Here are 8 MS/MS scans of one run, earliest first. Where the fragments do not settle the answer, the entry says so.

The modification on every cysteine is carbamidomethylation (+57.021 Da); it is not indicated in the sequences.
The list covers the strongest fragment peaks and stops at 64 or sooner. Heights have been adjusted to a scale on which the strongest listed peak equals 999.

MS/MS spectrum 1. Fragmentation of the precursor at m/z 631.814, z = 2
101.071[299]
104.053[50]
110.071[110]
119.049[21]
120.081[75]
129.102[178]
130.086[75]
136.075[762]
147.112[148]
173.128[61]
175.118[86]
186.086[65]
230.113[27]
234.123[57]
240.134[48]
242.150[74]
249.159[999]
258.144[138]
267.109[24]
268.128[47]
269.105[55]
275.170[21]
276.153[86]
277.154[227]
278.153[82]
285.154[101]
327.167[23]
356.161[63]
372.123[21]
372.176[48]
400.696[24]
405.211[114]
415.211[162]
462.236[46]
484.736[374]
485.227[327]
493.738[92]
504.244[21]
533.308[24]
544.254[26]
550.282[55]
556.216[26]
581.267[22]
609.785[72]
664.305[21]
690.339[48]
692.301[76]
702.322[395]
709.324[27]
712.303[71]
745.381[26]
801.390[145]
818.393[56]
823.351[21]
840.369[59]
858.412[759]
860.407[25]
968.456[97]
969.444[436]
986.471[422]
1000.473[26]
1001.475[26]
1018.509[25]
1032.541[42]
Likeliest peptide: YIQGVASEHMK (very high)
Modifications: none
Explained intensity: 78%
Assignments: Q immonium at 101.071 | M immonium at 104.053 | H immonium at 110.071 | y1-H2O+ at 129.102 | y1-NH3+ at 130.086 | Y immonium at 136.075 | y1+ at 147.112 | internal-QG at 186.086 | internal-VAS-H2O at 240.134 | internal-IQ at 242.150 | a2+ at 249.159 | internal-VAS at 258.144 | internal-EH at 267.109 | internal-HM at 269.105 | b2+ at 277.154 | y2+ at 278.153 | internal-QGV at 285.154 | b3+ at 405.211 | y3+ at 415.211 | b4+ at 462.236 | y9-NH3++ at 485.227 | y9++ at 493.738 | y4+ at 544.254 | y10++ at 550.282 | y6+ at 702.322 | y7+ at 801.390 | y8+ at 858.412 | y9-NH3+ at 969.444 | y9+ at 986.471

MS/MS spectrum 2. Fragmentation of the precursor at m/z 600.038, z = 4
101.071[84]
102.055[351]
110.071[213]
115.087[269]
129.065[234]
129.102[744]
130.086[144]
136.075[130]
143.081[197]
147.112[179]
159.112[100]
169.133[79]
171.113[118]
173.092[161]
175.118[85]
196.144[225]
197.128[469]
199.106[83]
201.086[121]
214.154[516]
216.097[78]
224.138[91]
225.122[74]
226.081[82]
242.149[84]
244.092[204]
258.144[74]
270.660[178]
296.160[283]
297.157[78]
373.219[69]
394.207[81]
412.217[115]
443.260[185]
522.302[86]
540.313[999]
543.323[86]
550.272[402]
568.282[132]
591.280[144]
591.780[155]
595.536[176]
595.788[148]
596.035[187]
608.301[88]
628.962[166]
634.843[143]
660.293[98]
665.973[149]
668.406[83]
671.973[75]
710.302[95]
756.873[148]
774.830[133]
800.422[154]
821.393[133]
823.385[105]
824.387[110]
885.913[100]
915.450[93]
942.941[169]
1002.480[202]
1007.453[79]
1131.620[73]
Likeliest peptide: QIAAENEEDEHSVNYKPPAQK (very high)
Modifications: none
Explained intensity: 67%
Assignments: a1+ at 101.071 | E immonium at 102.055 | H immonium at 110.071 | internal-AA-CO at 115.087 | y1-H2O+ at 129.102 | y1-NH3+ at 130.086 | Y immonium at 136.075 | internal-AA at 143.081 | y1+ at 147.112 | internal-AE-CO at 173.092 | internal-AE at 201.086 | a2+ at 214.154 | internal-EN-CO at 216.097 | b2-H2O+ at 224.138 | b2-NH3+ at 225.122 | internal-EN-H2O at 226.081 | b2+ at 242.149 | internal-EN at 244.092 | y2-NH3+ at 258.144 | y5++ at 270.660 | b3-NH3+ at 296.160 | internal-PAQ at 297.157 | internal-PPAQ at 394.207 | y4+ at 443.260 | y5+ at 540.313 | p-H2O++++ at 595.536 | p-H2O++++ 13C at 595.788 | p-H2O++++ 13C2 at 596.035 | y16+++ at 628.962 | y11++ at 634.843 | y6+ at 668.406 | y17+++ at 671.973 | y13++ at 756.873 | b14-H2O++ at 774.830 | y14++ at 821.393 | y15++ at 885.913 | y16++ at 942.941 | y17++ at 1007.453 | y10+ at 1131.620

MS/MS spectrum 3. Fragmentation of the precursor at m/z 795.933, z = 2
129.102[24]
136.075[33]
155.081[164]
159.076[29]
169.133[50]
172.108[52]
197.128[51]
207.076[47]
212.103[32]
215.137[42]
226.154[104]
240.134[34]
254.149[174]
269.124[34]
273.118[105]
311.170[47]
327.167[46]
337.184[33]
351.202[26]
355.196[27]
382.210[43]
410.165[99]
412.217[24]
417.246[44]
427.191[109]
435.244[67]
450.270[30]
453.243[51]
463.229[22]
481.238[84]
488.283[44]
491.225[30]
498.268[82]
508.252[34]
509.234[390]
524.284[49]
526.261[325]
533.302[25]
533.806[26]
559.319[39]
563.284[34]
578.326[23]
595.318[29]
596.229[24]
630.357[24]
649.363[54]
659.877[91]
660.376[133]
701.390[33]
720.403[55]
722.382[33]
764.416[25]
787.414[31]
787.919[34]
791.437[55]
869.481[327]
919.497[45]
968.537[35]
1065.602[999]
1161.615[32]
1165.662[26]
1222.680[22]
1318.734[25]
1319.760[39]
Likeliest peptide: TGNPGVPVPAAAAAAAQK (very high)
Modifications: none
Explained intensity: 78%
Assignments: y1-H2O+ at 129.102 | internal-PG at 155.081 | b2+ at 159.076 | internal-VP-CO at 169.133 | internal-VP at 197.128 | internal-NP at 212.103 | internal-PAA at 240.134 | internal-PGV at 254.149 | internal-GNP at 269.124 | b3+ at 273.118 | internal-PAAA at 311.170 | internal-PGVP at 351.202 | internal-PAAAA at 382.210 | b5-NH3+ at 410.165 | y4+ at 417.246 | b5+ at 427.191 | y10++ at 435.244 | internal-PGVPV at 450.270 | internal-PAAAAA at 453.243 | y5+ at 488.283 | a6+ at 498.268 | b6-H2O+ at 508.252 | b6-NH3+ at 509.234 | b6+ at 526.261 | y12++ at 533.302 | y12++ 13C at 533.806 | y6+ at 559.319 | y7+ at 630.357 | y15++ at 659.877 | y15++ 13C at 660.376 | y8+ at 701.390 | b8+ at 722.382 | p-NH3++ at 787.414 | p-NH3++ 13C at 787.919 | y10+ at 869.481 | y12+ at 1065.602 | y15+ at 1318.734

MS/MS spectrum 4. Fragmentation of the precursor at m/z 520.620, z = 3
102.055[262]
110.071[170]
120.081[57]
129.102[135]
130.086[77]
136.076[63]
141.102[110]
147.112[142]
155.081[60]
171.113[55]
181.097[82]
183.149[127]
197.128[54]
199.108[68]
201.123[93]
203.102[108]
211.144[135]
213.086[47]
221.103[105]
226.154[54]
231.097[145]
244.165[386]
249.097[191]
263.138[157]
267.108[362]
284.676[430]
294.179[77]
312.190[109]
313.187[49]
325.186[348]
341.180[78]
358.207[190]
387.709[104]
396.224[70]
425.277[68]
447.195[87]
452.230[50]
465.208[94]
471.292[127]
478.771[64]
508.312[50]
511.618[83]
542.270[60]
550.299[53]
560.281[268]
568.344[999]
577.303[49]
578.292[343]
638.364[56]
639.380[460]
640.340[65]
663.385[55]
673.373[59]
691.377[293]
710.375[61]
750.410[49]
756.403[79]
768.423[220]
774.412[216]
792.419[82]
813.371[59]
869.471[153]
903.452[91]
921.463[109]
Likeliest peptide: EHPTLLTEAPLNPK (very high)
Modifications: none
Explained intensity: 85%
Assignments: a1+ at 102.055 | H immonium at 110.071 | y1-H2O+ at 129.102 | y1-NH3+ at 130.086 | y1+ at 147.112 | internal-PT-CO at 171.113 | internal-PT-H2O at 181.097 | internal-PL-CO at 183.149 | internal-PT at 199.108 | internal-TE-CO at 203.102 | internal-PL at 211.144 | internal-TE-H2O at 213.086 | y2-H2O+ at 226.154 | internal-TE at 231.097 | y2+ at 244.165 | b2-H2O+ at 249.097 | b2+ at 267.108 | y5++ at 284.676 | internal-PTL-H2O at 294.179 | internal-PTL at 312.190 | internal-PLN at 325.186 | y3-NH3+ at 341.180 | y3+ at 358.207 | b7-H2O++ at 387.709 | internal-APLN at 396.224 | internal-PTLL at 425.277 | b4-H2O+ at 447.195 | b8-H2O++ at 452.230 | b4+ at 465.208 | y4+ at 471.292 | a5+ at 550.299 | b5-H2O+ at 560.281 | y5+ at 568.344 | b5+ at 578.292 | y12-H2O++ at 638.364 | y6+ at 639.380 | a6+ at 663.385 | b6+ at 691.377 | y7-H2O+ at 750.410 | y7+ at 768.423 | b7-H2O+ at 774.412 | b7+ at 792.419 | y8+ at 869.471 | b8-H2O+ at 903.452 | b8+ at 921.463

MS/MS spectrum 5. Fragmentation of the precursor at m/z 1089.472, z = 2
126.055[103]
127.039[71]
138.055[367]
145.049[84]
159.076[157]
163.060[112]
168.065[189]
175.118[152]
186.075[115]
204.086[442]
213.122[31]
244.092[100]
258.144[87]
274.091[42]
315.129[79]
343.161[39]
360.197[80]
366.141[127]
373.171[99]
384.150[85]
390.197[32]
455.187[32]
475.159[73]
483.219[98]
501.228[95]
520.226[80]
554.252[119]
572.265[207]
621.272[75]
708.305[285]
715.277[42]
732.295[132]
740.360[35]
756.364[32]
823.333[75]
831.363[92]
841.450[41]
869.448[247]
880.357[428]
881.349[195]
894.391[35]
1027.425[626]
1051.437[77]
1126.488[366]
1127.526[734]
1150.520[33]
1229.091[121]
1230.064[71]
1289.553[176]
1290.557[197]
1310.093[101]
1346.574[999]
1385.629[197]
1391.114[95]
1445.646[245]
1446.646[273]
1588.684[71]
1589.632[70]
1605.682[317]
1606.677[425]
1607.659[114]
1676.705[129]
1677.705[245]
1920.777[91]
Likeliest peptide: SAVDQACVGYVFGDSTCGQR picked at isotope +1 (high)
Modifications: only the fixed ones
Explained intensity: 62%
Assignments: b2+ at 159.076 | y1+ at 175.118 | internal-DQ at 244.092 | b3+ at 258.144 | internal-DQA at 315.129 | internal-VDQ at 343.161 | y3+ at 360.197 | b4+ at 373.171 | internal-DQAC at 475.159 | b5-H2O+ at 483.219 | b5+ at 501.228 | y4+ at 520.226 | b6-H2O+ at 554.252 | b6+ at 572.265 | y5+ at 621.272 | y6+ at 708.305 | b7-NH3+ at 715.277 | b7+ at 732.295 | y7+ at 823.333 | b8+ at 831.363 | y8+ at 880.357 | y9+ at 1027.425 | b10+ at 1051.437 | y10+ at 1126.488 | b11+ at 1150.520 | y11+ at 1289.553 | y11+ 13C at 1290.557 | y12+ at 1346.574 | y13+ at 1445.646 | y13+ 13C at 1446.646 | y14+ at 1605.682 | y14+ 13C at 1606.677 | y15+ at 1676.705 | y15+ 13C at 1677.705

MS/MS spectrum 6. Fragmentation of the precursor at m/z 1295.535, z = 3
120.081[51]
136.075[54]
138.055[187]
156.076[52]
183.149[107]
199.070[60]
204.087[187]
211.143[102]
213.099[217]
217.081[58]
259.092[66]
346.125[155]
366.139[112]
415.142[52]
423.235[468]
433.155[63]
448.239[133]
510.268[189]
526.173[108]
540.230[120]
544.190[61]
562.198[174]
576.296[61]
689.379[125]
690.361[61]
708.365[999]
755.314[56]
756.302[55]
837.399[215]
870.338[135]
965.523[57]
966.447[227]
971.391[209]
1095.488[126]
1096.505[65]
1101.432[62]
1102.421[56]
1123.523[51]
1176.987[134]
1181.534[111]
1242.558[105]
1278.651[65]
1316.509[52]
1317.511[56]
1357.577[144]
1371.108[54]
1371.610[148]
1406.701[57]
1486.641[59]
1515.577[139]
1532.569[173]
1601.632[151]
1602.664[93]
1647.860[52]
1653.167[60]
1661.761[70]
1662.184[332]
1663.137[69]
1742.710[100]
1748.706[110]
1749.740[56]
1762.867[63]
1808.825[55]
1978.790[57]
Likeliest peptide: ESSEEPPSEESQDTPIYTEFDEDFEEEPTSPIGH picked at isotope +1 (moderate) or ESSEEPPSEESQ(+0.98)DTPIYTEFDEDFEEEPTSPIGH (very low)
Either deamidation, or the instrument picked a heavier isotope.
Assignments (first sequence): F immonium at 120.081 | Y immonium at 136.075 | y1+ at 156.076 | internal-PI-CO at 183.149 | b2-H2O+ at 199.070 | internal-PI at 211.143 | y2+ at 213.099 | b2+ at 217.081 | internal-EE at 259.092 | internal-SEE at 346.125 | b4-H2O+ at 415.142 | y4+ at 423.235 | b4+ at 433.155 | y5+ at 510.268 | internal-PPSEE at 540.230 | b5-H2O+ at 544.190 | b5+ at 562.198 | y7-H2O+ at 690.361 | y7+ at 708.365 | b7+ at 756.302 | y8+ at 837.399 | y9+ at 966.447 | y10+ at 1095.488 | b10+ at 1101.432 | y11+ at 1242.558 | b12+ at 1316.509 | b12+ 13C at 1317.511 | y12+ at 1357.577 | y13+ at 1486.641 | b14-NH3+ at 1515.577 | b14+ at 1532.569 | y14+ at 1601.632 | y29-NH3++ at 1653.167 | b16+ at 1742.710 | y15+ at 1748.706 | y17+ at 1978.790

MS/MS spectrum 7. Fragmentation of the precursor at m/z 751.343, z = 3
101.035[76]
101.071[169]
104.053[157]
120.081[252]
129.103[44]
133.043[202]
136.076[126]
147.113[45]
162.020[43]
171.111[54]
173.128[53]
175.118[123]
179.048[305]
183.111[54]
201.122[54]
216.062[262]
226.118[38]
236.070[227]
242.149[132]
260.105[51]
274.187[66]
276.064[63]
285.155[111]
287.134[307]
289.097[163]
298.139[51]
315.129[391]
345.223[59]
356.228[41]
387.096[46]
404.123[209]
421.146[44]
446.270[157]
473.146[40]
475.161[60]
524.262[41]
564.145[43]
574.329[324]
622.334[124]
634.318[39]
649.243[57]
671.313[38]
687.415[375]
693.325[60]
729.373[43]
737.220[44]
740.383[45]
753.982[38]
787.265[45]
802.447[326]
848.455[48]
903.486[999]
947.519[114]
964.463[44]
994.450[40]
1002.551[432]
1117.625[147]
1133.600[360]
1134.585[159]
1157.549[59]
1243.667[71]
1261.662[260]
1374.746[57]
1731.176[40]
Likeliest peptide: (+43.01)-GDVCQDCIQMVTDIQTAVR (very high)
Modifications: carbamylation on the N-terminus
Explained intensity: 70%
Assignments: b1+ at 101.035 | Q immonium at 101.071 | M immonium at 104.053 | C(cam) immonium at 133.043 | internal-AV at 171.111 | internal-VT-CO at 173.128 | y1+ at 175.118 | internal-VT-H2O at 183.111 | internal-VT at 201.122 | b2+ at 216.062 | internal-IQ at 242.149 | internal-VC at 260.105 | y2+ at 274.187 | internal-DC at 276.064 | a3+ at 287.134 | internal-CQ at 289.097 | b3+ at 315.129 | y3+ at 345.223 | internal-CQD at 404.123 | y4+ at 446.270 | b4+ at 475.161 | y5+ at 574.329 | y11-H2O++ at 622.334 | y6+ at 687.415 | y7+ at 802.447 | y8+ at 903.486 | y9+ at 1002.551 | y10+ at 1133.600 | y11+ at 1261.662 | y12+ at 1374.746

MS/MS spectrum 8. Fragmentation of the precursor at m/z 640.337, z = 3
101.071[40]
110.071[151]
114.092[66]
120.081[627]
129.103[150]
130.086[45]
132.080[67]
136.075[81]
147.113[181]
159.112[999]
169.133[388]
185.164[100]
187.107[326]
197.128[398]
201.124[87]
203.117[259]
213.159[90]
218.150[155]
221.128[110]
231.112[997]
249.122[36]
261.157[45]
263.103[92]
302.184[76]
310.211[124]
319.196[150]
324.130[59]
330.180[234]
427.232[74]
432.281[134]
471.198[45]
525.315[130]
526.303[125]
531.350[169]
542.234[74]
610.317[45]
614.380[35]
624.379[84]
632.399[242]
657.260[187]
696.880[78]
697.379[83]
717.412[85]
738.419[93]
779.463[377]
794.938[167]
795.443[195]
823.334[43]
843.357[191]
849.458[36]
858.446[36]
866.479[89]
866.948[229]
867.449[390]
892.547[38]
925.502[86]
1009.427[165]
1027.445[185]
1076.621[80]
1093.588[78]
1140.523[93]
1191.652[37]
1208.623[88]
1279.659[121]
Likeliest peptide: SVAFDHADPSIFTVLTAK (very high)
Modifications: none
Explained intensity: 65%
Assignments: H immonium at 110.071 | F immonium at 120.081 | y1-H2O+ at 129.103 | y1-NH3+ at 130.086 | y1+ at 147.113 | a2+ at 159.112 | internal-VL-CO at 185.164 | b2+ at 187.107 | y2-NH3+ at 201.124 | internal-VL at 213.159 | y2+ at 218.150 | internal-FT-CO at 221.128 | internal-FT-H2O at 231.112 | internal-FT at 249.122 | internal-IF at 261.157 | internal-FD at 263.103 | y3+ at 319.196 | internal-DHA at 324.130 | y4+ at 432.281 | internal-AFDH at 471.198 | y5+ at 531.350 | y6-H2O+ at 614.380 | y6+ at 632.399 | y7+ at 779.463 | b8+ at 843.357 | y16++ at 866.948 | y16++ 13C at 867.449 | y8+ at 892.547 | b10-H2O+ at 1009.427 | b10+ at 1027.445 | y10+ at 1076.621 | b11+ at 1140.523 | y11+ at 1191.652

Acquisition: Organism of origin: Homo sapiens. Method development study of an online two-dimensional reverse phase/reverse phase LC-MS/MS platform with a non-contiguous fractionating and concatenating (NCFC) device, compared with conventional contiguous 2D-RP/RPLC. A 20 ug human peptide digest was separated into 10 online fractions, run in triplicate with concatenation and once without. Experimental condition: fraction: 04. Ion dissociation was performed by HCD.